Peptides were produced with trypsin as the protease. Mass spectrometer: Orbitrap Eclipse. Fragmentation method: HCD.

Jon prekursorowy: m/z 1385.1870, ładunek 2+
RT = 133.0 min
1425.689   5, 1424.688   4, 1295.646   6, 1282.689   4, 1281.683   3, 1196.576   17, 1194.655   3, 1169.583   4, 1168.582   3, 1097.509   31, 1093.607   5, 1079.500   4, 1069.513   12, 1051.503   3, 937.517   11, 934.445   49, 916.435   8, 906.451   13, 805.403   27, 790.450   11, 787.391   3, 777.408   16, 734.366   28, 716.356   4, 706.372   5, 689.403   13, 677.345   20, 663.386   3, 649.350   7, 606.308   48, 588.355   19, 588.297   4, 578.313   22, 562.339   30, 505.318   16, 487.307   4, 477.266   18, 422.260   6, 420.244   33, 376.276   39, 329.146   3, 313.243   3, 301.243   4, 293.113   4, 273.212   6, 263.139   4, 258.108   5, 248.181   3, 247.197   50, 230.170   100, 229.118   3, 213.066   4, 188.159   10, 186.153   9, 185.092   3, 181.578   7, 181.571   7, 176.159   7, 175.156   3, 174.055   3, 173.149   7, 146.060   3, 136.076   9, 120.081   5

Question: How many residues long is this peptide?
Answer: 21 residues in total.

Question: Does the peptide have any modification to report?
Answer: Yes. Reportable: a TMT 6/10/11-plex tag on the N-terminus, oxidation to kynurenine on W1, oxidation on M19 and a TMT 6/10/11-plex tag on K21.

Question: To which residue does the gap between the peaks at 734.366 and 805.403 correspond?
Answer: The gap is 71.037, which matches alanine (A), residue mass 71.037.

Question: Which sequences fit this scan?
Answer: (+229.16)-W(+3.99)GEAGAEYVVESTGVFTTM(+15.99)EK(+229.16) (confidence 90%)

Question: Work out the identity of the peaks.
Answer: 120.081 -> Imm-F | 136.076 -> Imm-Y | 229.118 -> internal VE | 230.170 -> tag ion | 258.108 -> internal GEA | 263.139 -> internal YV | 293.113 -> internal EY | 329.146 -> internal EAGA | 376.276 -> y1 | 420.244 -> b1 | 477.266 -> b2 | 487.307 -> y2-18 | 505.318 -> y2 | 578.313 -> a3 | 588.297 -> b3-18 | 588.355 -> y3-64 | 606.308 -> b3 | 649.350 -> a4 | 677.345 -> b4 | 689.403 -> y4-64 | 706.372 -> a5 | 716.356 -> b5-18 | 734.366 -> b5 | 777.408 -> a6 | 790.450 -> y5-64 | 805.403 -> b6 | 906.451 -> a7 | 916.435 -> b7-18 | 934.445 -> b7 | 937.517 -> y6-64 | 1069.513 -> a8 | 1079.500 -> b8-18 | 1093.607 -> y8-64 | 1097.509 -> b8 | 1168.582 -> a9 | 1169.583 -> a9 iso1 | 1194.655 -> y9-64 | 1196.576 -> b9 | 1281.683 -> y10-64 | 1282.689 -> y10-64 iso1 | 1295.646 -> b10 | 1424.688 -> b11 | 1425.689 -> b11 iso1